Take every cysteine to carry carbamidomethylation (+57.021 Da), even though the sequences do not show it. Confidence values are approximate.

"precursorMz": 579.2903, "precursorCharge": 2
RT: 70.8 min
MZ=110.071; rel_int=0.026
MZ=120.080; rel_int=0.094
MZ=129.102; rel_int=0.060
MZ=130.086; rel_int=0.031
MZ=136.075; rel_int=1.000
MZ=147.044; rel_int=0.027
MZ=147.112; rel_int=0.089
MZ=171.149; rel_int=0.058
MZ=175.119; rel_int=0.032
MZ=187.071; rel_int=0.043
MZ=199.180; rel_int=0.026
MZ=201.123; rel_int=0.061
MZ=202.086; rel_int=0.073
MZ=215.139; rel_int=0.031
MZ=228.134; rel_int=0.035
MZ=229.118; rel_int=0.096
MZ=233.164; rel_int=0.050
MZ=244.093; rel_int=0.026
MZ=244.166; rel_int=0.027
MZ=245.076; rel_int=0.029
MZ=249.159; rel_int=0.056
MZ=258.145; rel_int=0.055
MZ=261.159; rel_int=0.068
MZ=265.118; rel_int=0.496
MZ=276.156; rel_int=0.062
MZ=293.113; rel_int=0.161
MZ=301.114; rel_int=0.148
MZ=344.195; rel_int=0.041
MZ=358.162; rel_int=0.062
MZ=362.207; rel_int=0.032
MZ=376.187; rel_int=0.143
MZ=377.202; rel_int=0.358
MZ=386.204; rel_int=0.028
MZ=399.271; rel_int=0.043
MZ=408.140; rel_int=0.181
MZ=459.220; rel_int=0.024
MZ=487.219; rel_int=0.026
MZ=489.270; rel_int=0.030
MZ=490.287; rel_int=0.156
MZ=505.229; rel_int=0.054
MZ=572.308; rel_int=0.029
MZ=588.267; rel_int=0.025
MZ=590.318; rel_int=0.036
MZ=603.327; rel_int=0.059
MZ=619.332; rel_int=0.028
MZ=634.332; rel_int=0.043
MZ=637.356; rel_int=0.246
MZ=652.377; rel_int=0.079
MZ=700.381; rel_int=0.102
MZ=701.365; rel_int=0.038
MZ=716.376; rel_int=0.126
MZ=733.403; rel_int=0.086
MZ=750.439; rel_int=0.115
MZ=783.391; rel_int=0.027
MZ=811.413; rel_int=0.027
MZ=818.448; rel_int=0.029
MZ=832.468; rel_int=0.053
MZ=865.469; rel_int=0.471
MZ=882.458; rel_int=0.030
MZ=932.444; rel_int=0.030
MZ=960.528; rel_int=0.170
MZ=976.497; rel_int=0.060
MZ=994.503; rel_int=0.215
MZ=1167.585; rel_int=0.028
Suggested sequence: no confident match

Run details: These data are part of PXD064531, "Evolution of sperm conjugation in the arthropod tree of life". Sample conditions: organism: Cuerna striata; material: spermatostyles (pooled from several males); extract: SDS-PAGE gel slice, in-gel tryptic digest; fraction: gel slice 3. Protein digestion was performed with trypsin. Instrument used: Orbitrap Fusion Lumos.